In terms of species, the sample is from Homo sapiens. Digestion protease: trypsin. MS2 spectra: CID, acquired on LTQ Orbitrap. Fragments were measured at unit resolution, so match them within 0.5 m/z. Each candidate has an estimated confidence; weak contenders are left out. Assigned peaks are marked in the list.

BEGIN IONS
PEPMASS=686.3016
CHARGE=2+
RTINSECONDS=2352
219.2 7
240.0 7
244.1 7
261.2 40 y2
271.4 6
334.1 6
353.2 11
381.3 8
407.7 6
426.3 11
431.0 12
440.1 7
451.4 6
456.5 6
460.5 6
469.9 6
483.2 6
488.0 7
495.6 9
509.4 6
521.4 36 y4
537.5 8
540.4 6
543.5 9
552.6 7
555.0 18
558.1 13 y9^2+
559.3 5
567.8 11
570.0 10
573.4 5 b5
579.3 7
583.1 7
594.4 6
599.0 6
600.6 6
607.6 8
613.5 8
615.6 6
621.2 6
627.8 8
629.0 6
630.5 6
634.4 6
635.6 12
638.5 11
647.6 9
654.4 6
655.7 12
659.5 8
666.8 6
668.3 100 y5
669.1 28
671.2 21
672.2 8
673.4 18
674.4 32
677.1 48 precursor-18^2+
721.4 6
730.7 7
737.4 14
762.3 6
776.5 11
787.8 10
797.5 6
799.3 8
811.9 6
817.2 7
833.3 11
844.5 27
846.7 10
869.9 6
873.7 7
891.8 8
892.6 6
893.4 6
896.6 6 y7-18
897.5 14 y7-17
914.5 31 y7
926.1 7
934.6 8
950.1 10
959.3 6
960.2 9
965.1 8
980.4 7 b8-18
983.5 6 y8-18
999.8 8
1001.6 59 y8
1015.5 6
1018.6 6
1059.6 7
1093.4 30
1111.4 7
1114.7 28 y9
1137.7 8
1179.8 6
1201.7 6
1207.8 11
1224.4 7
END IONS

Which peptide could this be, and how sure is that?
EQLSDMM(+15.99)M(+15.99)INK (90%); EQLSDM(+15.99)MM(+15.99)INK (10%)
Too few site-determining ions to place the modification firmly.

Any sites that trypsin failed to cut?
None were missed.

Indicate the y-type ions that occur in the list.
y2, y4, y5, y7, y8 and y9.